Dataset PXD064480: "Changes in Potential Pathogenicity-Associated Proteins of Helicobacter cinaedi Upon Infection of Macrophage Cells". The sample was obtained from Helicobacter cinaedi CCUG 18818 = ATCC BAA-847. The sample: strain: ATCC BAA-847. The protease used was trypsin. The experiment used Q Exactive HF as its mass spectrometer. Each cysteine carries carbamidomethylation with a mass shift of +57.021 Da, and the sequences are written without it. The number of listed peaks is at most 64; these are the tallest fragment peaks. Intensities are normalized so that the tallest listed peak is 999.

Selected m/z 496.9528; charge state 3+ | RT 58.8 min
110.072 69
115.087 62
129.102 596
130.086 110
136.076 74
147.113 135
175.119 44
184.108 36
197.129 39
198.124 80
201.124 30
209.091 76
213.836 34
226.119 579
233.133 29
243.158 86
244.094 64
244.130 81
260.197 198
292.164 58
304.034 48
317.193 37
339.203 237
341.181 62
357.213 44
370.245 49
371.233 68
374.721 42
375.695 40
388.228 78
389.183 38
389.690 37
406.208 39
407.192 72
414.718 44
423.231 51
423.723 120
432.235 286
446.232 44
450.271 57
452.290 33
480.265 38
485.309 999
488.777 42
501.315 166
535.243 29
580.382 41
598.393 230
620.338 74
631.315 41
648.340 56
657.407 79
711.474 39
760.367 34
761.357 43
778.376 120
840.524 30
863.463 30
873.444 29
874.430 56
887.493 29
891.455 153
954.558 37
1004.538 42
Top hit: DKYKNEIIPQLK, probability 99%
Calculated monoisotopic mass: 1487.8348 Da
Precursor mass error: +1.2 ppm
Share of listed intensity explained: 68%
Backbone bonds with an ion: 9 of 11
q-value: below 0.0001
From protein: Large ribosomal subunit protein uL5 (rplE, A0AAI8QGK5)
Species: Helicobacter cinaedi
Annotation:
  485.309 y4
  129.102 y1-H2O
  226.119 b2-H2O
  339.203 internal IPQ
  598.393 y5
  260.197 y2
  891.455 b7
  147.113 y1
  778.376 b6
  130.086 y1-NH3
  243.158 y4++
  244.130 b2
  136.076 immonium Y
  407.192 b3
  244.094 internal NE
  292.164 internal KY
  874.430 b7-NH3
  370.245 y3-H2O
  446.232 b7++
  1004.538 b8
  631.315 b5-H2O
  406.208 internal YKN
  711.474 y6
  389.183 b3-H2O
  389.690 b6++
  954.558 y8
  760.367 b6-H2O
  452.290 internal IIPQ
  863.463 a7
  840.524 y7
  873.444 b7-H2O